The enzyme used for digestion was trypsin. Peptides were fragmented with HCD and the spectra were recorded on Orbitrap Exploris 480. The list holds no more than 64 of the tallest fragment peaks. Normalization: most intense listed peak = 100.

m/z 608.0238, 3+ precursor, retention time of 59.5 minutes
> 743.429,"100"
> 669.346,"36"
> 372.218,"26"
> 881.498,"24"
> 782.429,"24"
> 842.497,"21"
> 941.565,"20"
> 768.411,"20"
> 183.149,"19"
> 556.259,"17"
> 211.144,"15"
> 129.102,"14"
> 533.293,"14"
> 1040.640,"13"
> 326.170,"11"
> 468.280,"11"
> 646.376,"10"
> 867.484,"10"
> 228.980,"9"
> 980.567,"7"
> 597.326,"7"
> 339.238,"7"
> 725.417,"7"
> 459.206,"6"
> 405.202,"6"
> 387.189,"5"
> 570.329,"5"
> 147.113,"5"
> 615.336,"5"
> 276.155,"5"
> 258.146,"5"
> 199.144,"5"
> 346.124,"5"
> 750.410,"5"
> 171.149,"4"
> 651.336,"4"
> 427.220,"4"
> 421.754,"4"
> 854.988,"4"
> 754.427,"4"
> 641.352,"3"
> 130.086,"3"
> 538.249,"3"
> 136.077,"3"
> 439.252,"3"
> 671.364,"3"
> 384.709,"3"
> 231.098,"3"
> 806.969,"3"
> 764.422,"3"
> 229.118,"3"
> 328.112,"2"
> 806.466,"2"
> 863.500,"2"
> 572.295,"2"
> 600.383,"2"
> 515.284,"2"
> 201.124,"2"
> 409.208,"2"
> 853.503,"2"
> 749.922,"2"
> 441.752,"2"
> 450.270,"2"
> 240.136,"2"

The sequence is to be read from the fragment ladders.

The neutral mass is 1821.050 Da for the 3+ precursor at m/z 608.0238.

Starting from water plus a proton (19.018), the y series reads from the C-terminus:
y1 147.113: +128.095 = K
y2 276.155: +129.042 = E
y3 405.202: +129.047 = E
y4 533.293: +128.091 = K
y5 646.376: +113.083 = L/I
y6 743.429: +97.053 = P
y7 842.497: +99.068 = V
y8 941.565: +99.068 = V
y9 1040.640: +99.075 = V
Delta (MH+ - last y): 781.42 = a gap of unknown composition

Starting from a proton (1.007), the b series reads from the N-terminus:
b2 211.144: +210.137 = a gap that may be L/I + P (this step gives no order)
b4 439.252: +228.108 = a gap that may be D + L/I, or E + V, or M + P (this step gives no order)
b6 669.346: +230.094 = a gap that may be E + T, or M + V (this step gives no order)
b7 782.429: +113.083 = L/I
b8 881.498: +99.069 = V
b9 980.567: +99.069 = V

That gives <gap 210.137><gap 228.108><gap 230.094>LVVVPLKEEK; these steps do not settle the rest. L stands for leucine or isoleucine, which have the same mass.

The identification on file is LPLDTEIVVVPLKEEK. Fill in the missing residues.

210.137 Da is LP, whose residues add up to 210.137.
228.108 Da is LD, whose residues add up to 228.111.
230.094 Da is TE, whose residues add up to 230.090.
Calculated mass 1821.050 Da; observed 1821.050 Da.

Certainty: near certain, 99%
Interpreted peaks:
743.43  y6
669.35  b6
372.22  y6++
881.50  b8
782.43  b7
842.50  y7
941.57  y8
183.15  a2
556.26  int PLDTE
211.14  b2
129.10  y1-H2O
533.29  y4
1040.64  y9
326.17  int PLD
468.28  int PLKE
646.38  y5
980.57  b9
597.33  int PLKEE
339.24  int PLK
725.42  y6-H2O
459.21  int LDTE
405.20  y3
387.19  y3-H2O
570.33  y15+++
147.11  y1
276.16  y2
258.15  y2-H2O
199.14  int VV
346.12  int DTE
171.15  int VV-CO
651.34  b6-H2O
427.22  int PLDT
421.75  y7++
854.99  y15++
641.35  a6
130.09  y1-NH3
439.25  b4
231.10  int TE
806.97  y14++ isotope
764.42  b7-H2O
229.12  int LD
328.11  int DTE-H2O
806.47  y14++
515.28  y4-H2O
201.12  int LD-CO
853.50  a8
749.92  y13++